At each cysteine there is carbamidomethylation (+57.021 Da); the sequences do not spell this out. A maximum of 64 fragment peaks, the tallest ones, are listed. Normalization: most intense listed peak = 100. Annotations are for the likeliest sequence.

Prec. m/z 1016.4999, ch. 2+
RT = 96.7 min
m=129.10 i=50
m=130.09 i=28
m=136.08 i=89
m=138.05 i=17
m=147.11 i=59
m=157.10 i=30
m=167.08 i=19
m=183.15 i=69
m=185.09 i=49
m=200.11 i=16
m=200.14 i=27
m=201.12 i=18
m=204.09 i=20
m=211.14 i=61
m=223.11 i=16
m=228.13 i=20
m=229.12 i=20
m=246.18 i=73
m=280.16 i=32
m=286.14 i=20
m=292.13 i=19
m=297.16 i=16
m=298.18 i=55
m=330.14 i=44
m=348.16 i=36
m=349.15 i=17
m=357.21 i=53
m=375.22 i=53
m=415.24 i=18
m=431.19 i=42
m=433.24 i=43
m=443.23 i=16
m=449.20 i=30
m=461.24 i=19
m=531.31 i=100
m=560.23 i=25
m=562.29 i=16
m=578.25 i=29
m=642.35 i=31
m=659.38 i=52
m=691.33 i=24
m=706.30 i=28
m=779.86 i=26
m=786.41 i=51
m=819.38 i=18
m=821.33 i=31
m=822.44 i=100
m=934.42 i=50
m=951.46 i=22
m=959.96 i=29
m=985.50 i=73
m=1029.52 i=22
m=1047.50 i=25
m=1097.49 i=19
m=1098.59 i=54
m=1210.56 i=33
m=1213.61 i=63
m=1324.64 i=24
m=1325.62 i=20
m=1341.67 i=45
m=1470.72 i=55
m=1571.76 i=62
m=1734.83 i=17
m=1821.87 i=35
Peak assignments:
- y1 +K, 147.11
- y2 +V, 246.18
- y3 +E, 375.22
- y5 +GV, 531.31
- y6 +Q, 659.38
- y7 +Y, 822.44
- y8 +Y, 985.50
- y9 +L, 1098.59
- y10 +D, 1213.61
- y11 +Q, 1341.67
- y12 +E, 1470.72
- y13 +T, 1571.76
- y14 +Y, 1734.83
- y15 +S, 1821.87
- y16(2+) +P, 959.96
- b2 +LP, 211.14
- b3 +S, 298.18
- b4 +Y, 461.24
- b5 +T, 562.29
- b6 +E, 691.33
- b8 +QD, 934.42
- b9 +L, 1047.50
- b10 +Y, 1210.56
- y1-H2O, 129.10
- y1-NH3, 130.09
- y3-H2O, 357.21
- y6-NH3, 642.35
- y11-NH3, 1324.64
- y16-NH3(2+), 951.46
- b3-H2O, 280.16
- b4-H2O, 443.23
- a2, 183.15
- a4, 433.24
- internal-GV, 157.10
- internal-PS-H2O, 167.08
- internal-PS, 185.09
- internal-DL-CO, 201.12
- internal-DL, 229.12
- internal-GVE, 286.14
- internal-YQ, 292.13
- internal-PSY-H2O, 330.14
- internal-PSY, 348.16
- internal-YQG, 349.15
- internal-PSYT, 449.20
- internal-PSYTE, 578.25
- immonium Y, 136.08
Candidate sequences:
* LPSYTEQDLYYQGVEVK [0.99]
Modified residues: none
Molecular formula: C93H138N20O31
Monoisotopic mass: 2030.9837 Da
Mass error: +0.8 ppm
Matched intensity: 82%
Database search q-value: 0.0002

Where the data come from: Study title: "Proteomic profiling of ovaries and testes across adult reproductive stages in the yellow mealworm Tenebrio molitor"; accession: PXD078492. Origin (species): Tenebrio molitor. The sample: material: ovary; time: 1 days post-eclosion. Enzymatic digestion was performed using trypsin. Instrument and fragmentation method: Q Exactive HF, HCD.